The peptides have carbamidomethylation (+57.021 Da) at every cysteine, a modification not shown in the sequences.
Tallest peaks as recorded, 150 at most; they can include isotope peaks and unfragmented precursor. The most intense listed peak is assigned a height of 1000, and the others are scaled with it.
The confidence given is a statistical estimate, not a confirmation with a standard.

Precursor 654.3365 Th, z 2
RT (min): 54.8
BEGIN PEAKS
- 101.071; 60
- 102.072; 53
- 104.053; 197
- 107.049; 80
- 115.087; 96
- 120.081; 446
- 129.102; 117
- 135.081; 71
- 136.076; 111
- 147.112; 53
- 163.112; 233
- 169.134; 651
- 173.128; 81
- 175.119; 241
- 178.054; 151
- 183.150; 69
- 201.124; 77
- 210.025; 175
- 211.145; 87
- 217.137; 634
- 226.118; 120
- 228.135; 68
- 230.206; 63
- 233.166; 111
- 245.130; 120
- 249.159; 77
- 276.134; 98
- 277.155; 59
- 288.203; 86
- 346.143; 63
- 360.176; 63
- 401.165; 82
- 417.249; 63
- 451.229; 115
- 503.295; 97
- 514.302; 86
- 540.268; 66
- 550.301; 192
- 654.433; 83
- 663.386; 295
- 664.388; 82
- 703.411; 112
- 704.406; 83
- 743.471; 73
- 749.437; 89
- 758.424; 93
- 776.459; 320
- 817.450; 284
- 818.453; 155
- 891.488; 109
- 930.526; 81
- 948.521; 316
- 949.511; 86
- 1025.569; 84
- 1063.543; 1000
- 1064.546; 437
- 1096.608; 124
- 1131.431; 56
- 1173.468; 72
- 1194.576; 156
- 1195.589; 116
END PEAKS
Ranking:
* LMDGDIIVFER [99%]
Modifications: none
Molecular formula: C58H94N14O18S
Calculated mass: 1306.6591 Da
Bond coverage: 9 of 10
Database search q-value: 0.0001
Precursor neutral mass: 1306.658 Da
Matched peaks: y1 at 175.119 | y3 at 451.229 | y4 at 550.301 | y5 at 663.386 | y6 at 776.459 | y7 at 891.488 | y8 at 948.521 | y9 at 1063.543 | y10 at 1194.576 | b2 at 245.130 | a2 at 217.137 | DGDI internal at 401.165 | Imm-M at 104.053 | Imm-F at 120.081 | y5 13C at 664.388 | y9 13C at 1064.546 | y10 13C at 1195.589

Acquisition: Digestion: trypsin. Which instrument and fragmentation? Q Exactive and HCD.